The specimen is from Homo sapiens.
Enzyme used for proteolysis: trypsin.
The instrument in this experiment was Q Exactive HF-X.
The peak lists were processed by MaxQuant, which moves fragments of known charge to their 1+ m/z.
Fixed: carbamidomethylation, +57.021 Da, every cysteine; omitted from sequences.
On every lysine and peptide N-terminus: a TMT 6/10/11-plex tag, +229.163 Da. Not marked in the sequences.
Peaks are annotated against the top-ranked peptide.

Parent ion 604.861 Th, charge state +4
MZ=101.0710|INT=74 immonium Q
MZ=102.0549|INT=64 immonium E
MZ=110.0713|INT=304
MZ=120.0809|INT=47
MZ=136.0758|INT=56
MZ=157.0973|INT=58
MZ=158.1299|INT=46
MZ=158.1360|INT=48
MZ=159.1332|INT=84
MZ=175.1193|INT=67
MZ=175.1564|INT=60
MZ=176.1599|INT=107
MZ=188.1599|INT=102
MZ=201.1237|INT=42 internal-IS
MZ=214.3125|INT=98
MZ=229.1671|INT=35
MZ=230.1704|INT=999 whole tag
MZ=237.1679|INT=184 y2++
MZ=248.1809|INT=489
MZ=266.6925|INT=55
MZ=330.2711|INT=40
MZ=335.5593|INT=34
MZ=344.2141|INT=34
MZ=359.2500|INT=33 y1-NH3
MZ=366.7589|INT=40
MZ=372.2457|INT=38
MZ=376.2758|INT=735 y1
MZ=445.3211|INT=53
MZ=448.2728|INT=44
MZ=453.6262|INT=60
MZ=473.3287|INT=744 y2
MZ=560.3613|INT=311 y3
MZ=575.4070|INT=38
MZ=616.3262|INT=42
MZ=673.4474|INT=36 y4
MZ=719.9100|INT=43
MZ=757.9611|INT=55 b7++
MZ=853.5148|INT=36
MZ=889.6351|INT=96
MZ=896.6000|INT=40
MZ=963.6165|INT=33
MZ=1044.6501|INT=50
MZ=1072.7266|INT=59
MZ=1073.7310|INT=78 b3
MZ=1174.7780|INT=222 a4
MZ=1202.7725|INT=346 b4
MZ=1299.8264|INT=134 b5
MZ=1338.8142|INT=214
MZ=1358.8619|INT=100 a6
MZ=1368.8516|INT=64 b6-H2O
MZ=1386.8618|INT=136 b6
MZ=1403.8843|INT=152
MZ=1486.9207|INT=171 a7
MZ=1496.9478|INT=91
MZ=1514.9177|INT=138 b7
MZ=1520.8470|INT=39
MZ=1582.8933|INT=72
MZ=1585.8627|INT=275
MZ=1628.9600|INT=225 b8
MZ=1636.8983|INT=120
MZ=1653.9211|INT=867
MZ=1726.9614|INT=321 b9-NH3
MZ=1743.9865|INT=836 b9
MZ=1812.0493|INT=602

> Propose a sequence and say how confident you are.
KKEEPSQNDISPK
Probability: 99%